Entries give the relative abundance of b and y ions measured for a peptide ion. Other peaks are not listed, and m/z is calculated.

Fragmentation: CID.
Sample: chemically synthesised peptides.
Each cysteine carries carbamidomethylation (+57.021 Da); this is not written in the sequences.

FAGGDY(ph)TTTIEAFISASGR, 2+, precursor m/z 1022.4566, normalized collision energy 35
(319.17, 3.00)[y3] (390.21, 6.00)[y4] (448.18, 4.00)[b5] (477.24, 40.99)[y5]
(590.33, 30.00)[y6] (691.21, 4.00)[b6] (737.39, 37.99)[y7] (792.26, 4.00)[b7]
(808.43, 35.01)[y8] (884.89, 3.00)[y16++] (893.31, 6.00)[b8] (913.40, 13.00)[y17++]
(937.47, 100.00)[y9] (948.92, 5.00)[y18++] (994.36, 9.00)[b9] (1050.56, 32.01)[y10]
(1107.44, 16.00)[b10] (1151.61, 26.00)[y11] (1236.48, 13.00)[b11] (1252.65, 25.00)[y12]
(1307.52, 14.00)[b12] (1353.70, 16.00)[y13] (1454.59, 11.00)[b13] (1567.67, 18.99)[b14]
(1596.73, 8.00)[y14] (1654.70, 2.00)[b15] (1711.76, 3.00)[y15] (1725.74, 3.00)[b16]
(1812.77, 1.00)[b17]

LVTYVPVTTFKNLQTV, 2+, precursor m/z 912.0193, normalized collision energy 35
(314.21, 1.00)[b3] (347.19, 2.00)[y3] (460.28, 2.00)[y4] (477.27, 10.00)[b4]
(576.34, 20.00)[b5] (624.35, 4.00)[y11++] (673.39, 3.00)[b6] (673.89, 2.00)[y12++]
(702.41, 4.00)[y6] (738.93, 3.00)[b13++] (772.46, 4.00)[b7] (802.96, 14.00)[b14++]
(805.94, 5.00)[y14++] (849.48, 4.00)[y7] (853.48, 11.00)[b15++] (855.48, 1.00)[y15++]
(873.51, 3.00)[b8] (950.53, 5.00)[y8] (974.56, 1.00)[b9] (1051.58, 8.00)[y9]
(1121.62, 1.00)[b10] (1247.70, 100.00)[y11] (1249.72, 10.00)[b11] (1346.77, 5.00)[y12]
(1363.76, 1.00)[b12] (1476.85, 7.00)[b13] (1604.90, 2.00)[b14]

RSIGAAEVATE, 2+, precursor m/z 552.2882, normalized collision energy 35
(244.14, 2.00)[b2] (249.11, 37.01)[y2] (320.15, 18.99)[y3] (343.19, 2.00)[b7++]
(357.22, 3.00)[b3] (392.72, 12.00)[b8++] (414.25, 5.00)[b4] (419.21, 17.00)[y4]
(428.24, 35.01)[b9++] (478.76, 100.00)[b10++] (485.28, 15.00)[b5] (556.32, 2.00)[b6]
(619.29, 8.00)[y6] (685.36, 30.00)[b7] (690.33, 1.00)[y7] (747.35, 3.00)[y8]
(784.43, 58.01)[b8] (855.47, 79.98)[b9] (860.44, 1.00)[y9] (956.52, 27.00)[b10]

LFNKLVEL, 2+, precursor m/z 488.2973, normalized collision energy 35
(261.14, 27.00)[y2] (358.23, 2.00)[b6++] (360.21, 5.00)[y3] (375.20, 5.00)[b3]
(422.75, 31.01)[b7++] (431.76, 5.00)[y7++] (473.30, 4.00)[y4] (503.30, 3.00)[b4]
(601.39, 5.00)[y5] (616.38, 5.00)[b5] (715.43, 100.00)[y6] (844.49, 38.99)[b7]
(862.50, 6.00)[y7]

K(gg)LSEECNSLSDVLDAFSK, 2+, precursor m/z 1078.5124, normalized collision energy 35
(356.23, 27.00)[b2] (381.21, 31.01)[y3] (443.26, 17.00)[b3] (452.25, 66.02)[y4]
(491.25, 1.00)[y9++] (547.79, 2.00)[y10++] (567.28, 52.98)[y5] (572.30, 20.00)[b4]
(588.27, 5.00)[b9++] (591.31, 4.00)[y11++] (631.79, 4.00)[b10++] (648.33, 3.00)[y12++]
(680.36, 64.01)[y6] (689.30, 5.00)[b11++] (701.35, 32.01)[b5] (728.34, 2.00)[y13++]
(738.84, 2.00)[b12++] (779.43, 60.99)[y7] (795.38, 3.00)[b13++] (852.89, 4.00)[b14++]
(857.39, 4.00)[y15++] (861.38, 32.01)[b6] (888.41, 5.00)[b15++] (894.46, 38.99)[y8]
(900.90, 4.00)[y16++] (957.44, 5.00)[y17++] (961.94, 7.00)[b16++] (975.42, 27.00)[b7]
(981.49, 100.00)[y9] (1005.46, 7.00)[b17++] (1062.45, 18.99)[b8] (1094.57, 29.00)[y10]
(1175.54, 52.00)[b9] (1181.60, 64.01)[y11] (1262.57, 18.99)[b10] (1295.65, 37.99)[y12]
(1377.60, 37.01)[b11] (1455.68, 60.99)[y13] (1476.66, 42.99)[b12] (1584.72, 43.99)[y14]
(1589.75, 38.99)[b13] (1704.77, 39.99)[b14] (1713.76, 26.00)[y15] (1775.81, 27.00)[b15]
(1800.80, 87.99)[y16] (1913.88, 6.00)[y17] (1922.88, 18.01)[b16]

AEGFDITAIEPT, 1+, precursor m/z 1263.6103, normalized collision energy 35
(520.20, 2.00)[b5] (631.33, 4.00)[y6] (633.29, 4.00)[b6] (734.34, 5.00)[b7]
(744.41, 3.00)[y7] (805.37, 15.00)[b8] (918.46, 40.99)[b9] (1047.50, 100.00)[b10]
(1063.53, 1.00)[y10] (1144.55, 10.00)[b11]

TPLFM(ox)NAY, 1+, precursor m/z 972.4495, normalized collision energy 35
(312.19, 3.00)[b3] (367.16, 2.00)[y3] (459.26, 14.00)[b4] (514.20, 24.00)[y4]
(606.30, 22.00)[b5] (661.27, 23.00)[y5] (720.34, 25.00)[b6] (774.35, 66.99)[y6]
(791.38, 100.00)[b7] (871.40, 11.00)[y7]

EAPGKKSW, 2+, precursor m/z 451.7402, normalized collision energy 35
(201.09, 5.40)[b2] (205.10, 2.70)[y1] (351.70, 100.00)[y6++] (387.22, 18.92)[y7++]
(420.22, 2.70)[y3] (702.39, 18.92)[y6]

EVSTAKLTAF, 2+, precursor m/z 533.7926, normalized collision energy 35
(166.09, 72.61)[y1] (229.12, 23.29)[b2] (237.12, 56.15)[y2] (316.15, 2.74)[b3]
(338.17, 13.70)[y3] (376.22, 2.74)[y7++] (415.73, 2.74)[b8++] (417.20, 2.74)[b4]
(419.74, 53.42)[y8++] (451.26, 64.40)[y4] (488.24, 9.59)[b5] (579.35, 65.77)[y5]
(616.33, 4.11)[b6] (650.39, 46.58)[y6] (729.41, 6.85)[b7] (751.43, 19.18)[y7]
(830.46, 21.92)[b8] (838.47, 100.00)[y8] (901.50, 49.32)[b9]

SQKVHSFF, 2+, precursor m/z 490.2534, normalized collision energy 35
(166.09, 17.00)[y1] (216.10, 40.99)[b2] (290.66, 1.00)[b5++] (313.15, 24.00)[y2]
(334.18, 8.00)[b6++] (344.19, 6.00)[b3] (382.71, 6.00)[y6++] (400.19, 8.00)[y3]
(407.71, 100.00)[b7++] (443.26, 23.00)[b4] (446.74, 5.00)[y7++] (537.25, 23.00)[y4]
(580.32, 52.98)[b5] (636.31, 21.00)[y5] (667.35, 25.00)[b6] (764.41, 62.99)[y6]
(814.42, 22.00)[b7]

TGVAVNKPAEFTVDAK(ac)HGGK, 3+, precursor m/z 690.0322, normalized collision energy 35
(258.14, 12.00)[b3] (261.16, 7.00)[y3] (284.66, 6.00)[y5++] (320.18, 5.00)[y6++]
(329.18, 11.00)[b4] (335.70, 1.00)[b7++] (377.70, 8.00)[y7++] (384.22, 3.00)[b8++]
(398.21, 10.00)[y4] (419.74, 2.00)[b9++] (427.23, 8.00)[y8++] (428.25, 14.00)[b5]
(477.75, 10.00)[y9++] (484.26, 7.00)[b10++] (542.29, 11.00)[b6] (551.29, 16.00)[y10++]
(557.80, 4.00)[b11++] (568.32, 20.00)[y5] (608.32, 10.00)[b12++] (615.81, 16.00)[y11++]
(639.36, 27.00)[y6] (651.33, 6.00)[y12++] (657.86, 35.01)[b13++] (670.39, 21.00)[b7]
(699.85, 18.01)[y13++] (715.37, 8.00)[b14++] (750.89, 5.00)[b15++] (754.38, 56.01)[y7]
(763.90, 24.00)[y14++] (767.44, 8.00)[b8] (820.92, 73.00)[y15++] (835.94, 8.00)[b16++]
(838.48, 8.00)[b9] (853.45, 32.01)[y8] (870.46, 64.99)[y16++] (904.47, 26.00)[b17++]
(905.98, 100.00)[y17++] (932.98, 8.00)[b18++] (954.50, 18.01)[y9] (955.51, 12.00)[y18++]
(961.49, 14.00)[b19++] (967.52, 12.00)[b10] (984.02, 11.00)[y19++] (1101.57, 9.00)[y10]
(1114.59, 6.00)[b11] (1215.64, 5.00)[b12] (1230.61, 3.00)[y11] (1301.65, 1.00)[y12]
(1398.70, 8.00)[y13] (1429.73, 4.00)[b14]

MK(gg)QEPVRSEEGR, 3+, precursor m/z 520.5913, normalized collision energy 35
(232.14, 15.00)[y2] (361.18, 5.00)[y3] (367.18, 3.00)[y6++] (374.19, 13.00)[b2]
(416.72, 1.00)[y7++] (465.24, 58.98)[y8++] (490.23, 2.00)[y4] (492.26, 2.00)[b7++]
(502.24, 64.99)[b3] (529.76, 15.00)[y9++] (577.26, 4.00)[y5] (593.79, 100.00)[y10++]
(600.30, 4.00)[b9++] (631.29, 7.00)[b4] (664.82, 20.00)[b10++] (714.86, 26.00)[y11++]
(827.41, 2.00)[b6]

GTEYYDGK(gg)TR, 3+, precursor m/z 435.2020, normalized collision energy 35
(159.08, 16.00)[b2] (175.12, 2.00)[y1] (259.66, 4.00)[y3++] (276.17, 15.00)[y2]
(288.12, 32.01)[b3] (345.68, 14.00)[y5++] (427.21, 15.00)[y6++] (451.18, 2.00)[b4]
(508.74, 45.00)[y7++] (514.72, 3.00)[b8++] (518.30, 5.00)[y3] (565.24, 6.00)[b9++]
(573.26, 100.00)[y8++] (575.33, 7.00)[y4] (614.25, 5.00)[b5] (623.79, 2.00)[y9++]
(690.35, 4.00)[y5] (729.27, 3.00)[b6] (853.42, 2.00)[y6]

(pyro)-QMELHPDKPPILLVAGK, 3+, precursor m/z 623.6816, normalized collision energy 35
(187.62, 4.00)[y4++] (204.13, 3.00)[y2] (243.08, 6.00)[b2] (244.17, 3.00)[y5++]
(275.17, 7.00)[y3] (372.12, 14.00)[b3] (374.24, 7.00)[y4] (405.78, 12.00)[y8++]
(454.30, 100.00)[y9++] (485.21, 5.00)[b4] (487.32, 12.00)[y5] (518.35, 14.00)[y10++]
(530.25, 23.00)[b9++] (575.86, 7.00)[y11++] (578.78, 6.00)[b10++] (600.41, 27.00)[y6]
(635.32, 9.00)[b11++] (691.86, 10.00)[b12++] (692.92, 15.00)[y13++] (713.49, 12.00)[y7]
(719.32, 2.00)[b6] (748.40, 10.00)[b13++] (749.46, 6.00)[y14++] (797.94, 8.00)[b14++]
(810.54, 62.99)[y8] (813.98, 3.00)[y15++] (833.46, 3.00)[b15++] (834.35, 18.99)[b7]
(861.97, 3.00)[b16++] (907.60, 89.01)[y9] (962.44, 45.00)[b8] (1035.69, 4.00)[y10]
(1059.49, 1.00)[b9] (1150.72, 3.00)[y11] (1247.77, 2.00)[y12]